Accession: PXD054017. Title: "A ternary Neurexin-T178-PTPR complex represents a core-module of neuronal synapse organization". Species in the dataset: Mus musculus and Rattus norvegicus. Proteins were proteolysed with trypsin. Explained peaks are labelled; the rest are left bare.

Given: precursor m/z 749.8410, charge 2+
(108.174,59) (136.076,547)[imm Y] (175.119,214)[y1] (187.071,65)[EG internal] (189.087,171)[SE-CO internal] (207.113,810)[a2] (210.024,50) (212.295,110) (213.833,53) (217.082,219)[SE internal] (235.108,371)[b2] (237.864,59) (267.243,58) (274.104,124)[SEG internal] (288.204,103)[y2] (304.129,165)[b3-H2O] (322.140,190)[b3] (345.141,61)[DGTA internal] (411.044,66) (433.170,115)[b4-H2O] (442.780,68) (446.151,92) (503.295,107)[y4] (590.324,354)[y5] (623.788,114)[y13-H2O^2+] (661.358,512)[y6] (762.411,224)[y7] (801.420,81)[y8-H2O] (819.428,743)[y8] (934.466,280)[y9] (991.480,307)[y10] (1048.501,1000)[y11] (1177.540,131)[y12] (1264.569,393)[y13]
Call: AYSEGGDGTASSQIR
Posterior probability: 99%
PTMs: none | Calculated mass: 1497.6696 Da | Precursor error: -1.4 ppm | Matched intensity: 92% | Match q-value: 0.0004 | Precursor neutral mass: 1497.667 Da